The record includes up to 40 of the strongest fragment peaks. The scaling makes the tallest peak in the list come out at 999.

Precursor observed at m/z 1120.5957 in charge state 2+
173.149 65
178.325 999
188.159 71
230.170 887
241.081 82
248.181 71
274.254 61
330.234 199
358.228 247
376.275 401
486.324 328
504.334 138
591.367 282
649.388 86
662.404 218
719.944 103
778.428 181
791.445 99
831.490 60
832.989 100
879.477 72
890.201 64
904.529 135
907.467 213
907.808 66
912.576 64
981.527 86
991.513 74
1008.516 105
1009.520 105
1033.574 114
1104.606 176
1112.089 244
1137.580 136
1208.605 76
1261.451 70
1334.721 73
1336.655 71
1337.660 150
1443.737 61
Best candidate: QK(+229.16)YEETQAELEASQK(+229.16)
Assignment confidence: almost certain
PTMs: a TMT 6/10/11-plex tag on K2 and a TMT 6/10/11-plex tag on K15
Formula: C91[13C]8H160N22[15N]2O34
Mass error: +1.4 ppm
Backbone bonds with an ion: 13 of 14
Observed mass: 2239.177 Da
Order not shown by the fragments: Q1-K2
What each peak is: 376.275 = y1+ +K(+229.16), 504.334 = y2+ +Q, 591.367 = y3+ +S, 662.404 = y4+ +A, 791.445 = y5+ +E, 904.529 = y6+ +L, 1033.574 = y7+ +E, 1104.606 = y8+ +A, 486.324 = b2+ +QK(+229.16), 649.388 = b3+ +Y, 778.428 = b4+ +E, 907.467 = b5+ +E, 1008.516 = b6+ +T, 1336.655 = b9+ +QAE, 879.477 = a5+, 1112.089 = precursor-NH3++, 230.170 = whole tag, 1009.520 = b6+ isotope

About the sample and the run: Sample origin: Mus musculus. The sample: strain: C57BL/6J; material: quadriceps muscle; extract: TiO2 phosphopeptide enrichment (acetyl-lysine flow-through); sex: male; mixed groups: young, aged, aged + Corylin, pooled reference. Digestion was done with trypsin. Data acquired on Orbitrap Fusion Lumos.